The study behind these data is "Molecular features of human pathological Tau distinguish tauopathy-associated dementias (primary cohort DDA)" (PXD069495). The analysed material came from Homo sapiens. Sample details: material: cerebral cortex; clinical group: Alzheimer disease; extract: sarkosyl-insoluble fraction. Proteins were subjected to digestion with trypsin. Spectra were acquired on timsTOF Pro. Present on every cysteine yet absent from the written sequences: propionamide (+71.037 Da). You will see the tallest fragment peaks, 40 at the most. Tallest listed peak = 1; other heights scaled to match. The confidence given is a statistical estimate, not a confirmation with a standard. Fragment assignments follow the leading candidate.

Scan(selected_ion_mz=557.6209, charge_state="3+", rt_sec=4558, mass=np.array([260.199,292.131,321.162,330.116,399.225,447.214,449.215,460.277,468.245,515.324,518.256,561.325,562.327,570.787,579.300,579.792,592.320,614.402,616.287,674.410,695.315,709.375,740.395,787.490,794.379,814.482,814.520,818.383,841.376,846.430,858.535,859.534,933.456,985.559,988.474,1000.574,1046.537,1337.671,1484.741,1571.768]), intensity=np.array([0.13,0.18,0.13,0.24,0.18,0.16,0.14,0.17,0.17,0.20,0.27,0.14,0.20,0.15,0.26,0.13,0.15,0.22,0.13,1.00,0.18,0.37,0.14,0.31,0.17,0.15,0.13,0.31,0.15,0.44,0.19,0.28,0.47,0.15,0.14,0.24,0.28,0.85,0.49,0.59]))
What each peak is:
- 1337.671: y10+
- 1571.768: y12+
- 1484.741: y11+
- 933.456: y7+
- 846.430: y6+
- 709.375: y5+
- 1046.537: y8+
- 579.300: y9-NH3++
- 449.215: y3+
- 321.162: y2+
Proposed sequence: VSFYQLSHFLQCK (confident, 99%)
Mods: only the fixed ones
Molecular formula: C78H115N19O20S
Precursor error: +7.3 ppm
Cleavages seen: 9 of 12
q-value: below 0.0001
Protein: Sarcoplasmic/endoplasmic reticulum calcium ATPase 2 (ATP2A2, P16615)
Organism: Homo sapiens
Observed mass: 1669.841 Da
Residues the ladder does not order: Y4-Q5, F9-L10, C12-K13